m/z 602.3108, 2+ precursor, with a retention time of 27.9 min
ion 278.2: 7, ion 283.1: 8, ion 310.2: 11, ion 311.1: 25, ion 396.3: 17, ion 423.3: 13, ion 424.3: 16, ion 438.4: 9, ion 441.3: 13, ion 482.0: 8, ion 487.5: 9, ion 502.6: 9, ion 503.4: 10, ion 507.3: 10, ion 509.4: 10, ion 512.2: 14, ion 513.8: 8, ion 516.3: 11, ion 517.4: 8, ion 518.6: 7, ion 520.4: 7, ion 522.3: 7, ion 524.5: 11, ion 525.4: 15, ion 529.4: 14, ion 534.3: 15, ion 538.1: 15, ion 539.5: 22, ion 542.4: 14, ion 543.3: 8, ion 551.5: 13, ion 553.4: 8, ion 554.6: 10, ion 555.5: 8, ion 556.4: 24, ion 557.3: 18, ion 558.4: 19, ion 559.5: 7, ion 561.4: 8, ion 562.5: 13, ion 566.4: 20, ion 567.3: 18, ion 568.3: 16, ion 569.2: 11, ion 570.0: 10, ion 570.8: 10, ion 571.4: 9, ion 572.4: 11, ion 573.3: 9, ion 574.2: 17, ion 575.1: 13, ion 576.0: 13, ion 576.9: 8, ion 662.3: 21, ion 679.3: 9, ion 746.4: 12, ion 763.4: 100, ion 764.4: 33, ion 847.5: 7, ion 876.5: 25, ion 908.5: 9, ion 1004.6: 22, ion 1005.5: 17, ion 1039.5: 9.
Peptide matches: {"QAGAITQQQMK": "99%"}
PTMs: none; Molecular formula: C49H86N16O17S; Error: -0.6 ppm; Cleavages seen: 6 of 10; Measured neutral mass: 1202.607 Da; Order taken from the database: Q1-A2, G3-A4, M10-K11
Peak labels:
ion 278.2: 7 y2, ion 283.1: 8 unassigned, ion 310.2: 11 b4-18, ion 311.1: 25 b4-17, ion 396.3: 17 unassigned, ion 423.3: 13 b5-18, ion 424.3: 16 b5-17, ion 438.4: 9 unassigned, ion 441.3: 13 b5, ion 482.0: 8 unassigned, ion 487.5: 9 unassigned, ion 502.6: 9 unassigned, ion 503.4: 10 unassigned, ion 507.3: 10 unassigned, ion 509.4: 10 unassigned, ion 512.2: 14 unassigned, ion 513.8: 8 unassigned, ion 516.3: 11 y4-18, ion 517.4: 8 unassigned, ion 518.6: 7 unassigned, ion 520.4: 7 unassigned, ion 522.3: 7 unassigned, ion 524.5: 11 unassigned, ion 525.4: 15 unassigned, ion 529.4: 14 unassigned, ion 534.3: 15 y4, ion 538.1: 15 unassigned, ion 539.5: 22 unassigned, ion 542.4: 14 b6, ion 543.3: 8 unassigned, ion 551.5: 13 unassigned, ion 553.4: 8 unassigned, ion 554.6: 10 unassigned, ion 555.5: 8 unassigned, ion 556.4: 24 unassigned, ion 557.3: 18 unassigned, ion 558.4: 19 unassigned, ion 559.5: 7 unassigned, ion 561.4: 8 unassigned, ion 562.5: 13 unassigned, ion 566.4: 20 unassigned, ion 567.3: 18 unassigned, ion 568.3: 16 unassigned, ion 569.2: 11 unassigned, ion 570.0: 10 unassigned, ion 570.8: 10 unassigned, ion 571.4: 9 unassigned, ion 572.4: 11 unassigned, ion 573.3: 9 unassigned, ion 574.2: 17 unassigned, ion 575.1: 13 unassigned, ion 576.0: 13 unassigned, ion 576.9: 8 unassigned, ion 662.3: 21 y5, ion 679.3: 9 unassigned, ion 746.4: 12 y6-17, ion 763.4: 100 y6, ion 764.4: 33 y6 M+1, ion 847.5: 7 unassigned, ion 876.5: 25 y7, ion 908.5: 9 b9-18, ion 1004.6: 22 y9, ion 1005.5: 17 y9 M+1, ion 1039.5: 9 b10-18.

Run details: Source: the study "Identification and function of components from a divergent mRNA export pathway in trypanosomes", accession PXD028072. Organism(s): Trypanosoma cruzi Dm28c. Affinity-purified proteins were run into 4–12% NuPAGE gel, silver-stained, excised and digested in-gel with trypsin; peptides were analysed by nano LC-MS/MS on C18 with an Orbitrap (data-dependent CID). Conditions of this sample: strain: Dm28c; genotype: wild type. The protein sample was treated with trypsin for digestion. Instrument of acquisition: LTQ Orbitrap XL ETD. Fragments were measured at unit resolution, so match them within 0.5 m/z.